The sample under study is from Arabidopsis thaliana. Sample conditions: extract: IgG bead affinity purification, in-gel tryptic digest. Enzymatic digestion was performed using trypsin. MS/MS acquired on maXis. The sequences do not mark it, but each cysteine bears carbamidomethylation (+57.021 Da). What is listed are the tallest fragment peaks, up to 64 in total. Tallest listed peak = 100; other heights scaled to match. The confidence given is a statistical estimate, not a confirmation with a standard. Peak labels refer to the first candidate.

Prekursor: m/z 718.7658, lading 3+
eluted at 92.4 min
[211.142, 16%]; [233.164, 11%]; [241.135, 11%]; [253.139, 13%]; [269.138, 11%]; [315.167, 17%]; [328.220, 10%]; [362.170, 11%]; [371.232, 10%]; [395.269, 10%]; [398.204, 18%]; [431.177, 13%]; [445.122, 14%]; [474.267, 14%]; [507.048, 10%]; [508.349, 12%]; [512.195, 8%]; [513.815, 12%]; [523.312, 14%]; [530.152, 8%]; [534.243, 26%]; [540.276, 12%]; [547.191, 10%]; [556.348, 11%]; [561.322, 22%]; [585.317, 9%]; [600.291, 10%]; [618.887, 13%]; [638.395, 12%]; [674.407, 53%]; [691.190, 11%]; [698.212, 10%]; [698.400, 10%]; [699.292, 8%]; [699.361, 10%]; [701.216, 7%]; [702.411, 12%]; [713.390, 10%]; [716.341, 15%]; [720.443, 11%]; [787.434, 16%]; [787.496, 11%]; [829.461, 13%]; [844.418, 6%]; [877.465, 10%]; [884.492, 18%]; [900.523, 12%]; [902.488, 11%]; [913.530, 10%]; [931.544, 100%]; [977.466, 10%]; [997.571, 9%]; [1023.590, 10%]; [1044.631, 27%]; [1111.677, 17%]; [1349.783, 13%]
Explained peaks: 561.322 [y5], 674.407 [y6], 787.496 [y7], 931.544 [y9], 1044.631 [y10], 474.267 [b4], 900.523 [b8], 997.571 [b9], 913.530 [y9-18], 513.815 [y10-18(2+)], 618.887 [y12-18(2+)], 1349.783 [b13-18], 233.164 [a2]
Putative IDs: {"LFVNLLEAPLIGSLIVDSLK": "90%"}
Modified residues: none; Precursor error: +2.1 ppm; Explained intensity: 37%; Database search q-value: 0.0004; Precursor neutral mass: 2153.276 Da; Stretches of unproven order: L1-N4, L5-A8, G12-S13, V16-K20